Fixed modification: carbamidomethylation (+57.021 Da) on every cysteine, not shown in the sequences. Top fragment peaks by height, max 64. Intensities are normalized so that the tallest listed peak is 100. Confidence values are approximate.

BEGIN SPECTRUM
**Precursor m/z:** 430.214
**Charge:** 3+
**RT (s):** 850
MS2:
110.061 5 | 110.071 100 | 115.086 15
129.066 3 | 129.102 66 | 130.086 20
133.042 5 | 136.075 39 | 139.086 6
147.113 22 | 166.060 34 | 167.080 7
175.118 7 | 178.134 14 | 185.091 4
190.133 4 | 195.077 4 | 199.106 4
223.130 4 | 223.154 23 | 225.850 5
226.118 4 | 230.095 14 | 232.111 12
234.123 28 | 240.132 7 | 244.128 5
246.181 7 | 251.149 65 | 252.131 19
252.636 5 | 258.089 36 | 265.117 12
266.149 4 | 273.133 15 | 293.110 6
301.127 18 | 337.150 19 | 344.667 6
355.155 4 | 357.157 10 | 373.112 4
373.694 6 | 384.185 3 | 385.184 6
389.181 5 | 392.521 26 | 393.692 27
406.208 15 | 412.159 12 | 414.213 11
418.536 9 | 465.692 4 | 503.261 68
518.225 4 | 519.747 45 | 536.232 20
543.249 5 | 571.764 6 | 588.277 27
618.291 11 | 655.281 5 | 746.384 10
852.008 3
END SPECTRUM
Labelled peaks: H immonium (110.071), y1-H2O (129.102), y1-NH3 (130.086), C(cam) immonium (133.042), Y immonium (136.075), y1 (147.113), a2 (223.154), int(PC-CO) (230.095), int(KD) (244.128), y2 (246.181), b2 (251.149), y4++ (252.131), int(PC) (258.089), int(YE-CO) (265.117), int(HY-CO) (273.133), int(YE) (293.110), int(HY) (301.127), int(PCV) (357.157), y6++ (373.694), b6-NH3++ (385.184), y3-NH3 (389.181), y9+++ (392.521), b6++ (393.692), y3 (406.208), b3 (414.213), y4 (503.261), y8++ (519.747), int(YEKD) (536.232), b4 (543.249), b9++ (571.764), y9++ (588.277), y5 (618.291), y6 (746.384)
Suggested sequence: LHYEKDPCVK
Probability correct: 99%
Alternative assignments: none close
Mods: only the fixed ones | Formula: C57H89N15O17S | Bonds covered: 9 of 9 | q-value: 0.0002 | Protein match: Nuclear factor related to kappa-B-binding protein (NFRKB, Q6P4R8) | Residues: 630-639 | Species: Homo sapiens

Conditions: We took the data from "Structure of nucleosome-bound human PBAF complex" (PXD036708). The sample was sourced from Homo sapiens. Recorded for this sample: strain: Expi293F; material: purified recombinant PBAF complex bound to acetylated nucleosome; treatment: DSS cross-linking with ADP-BeF3. Protease: trypsin. The instrument in this experiment was Q Exactive; ions were fragmented by HCD.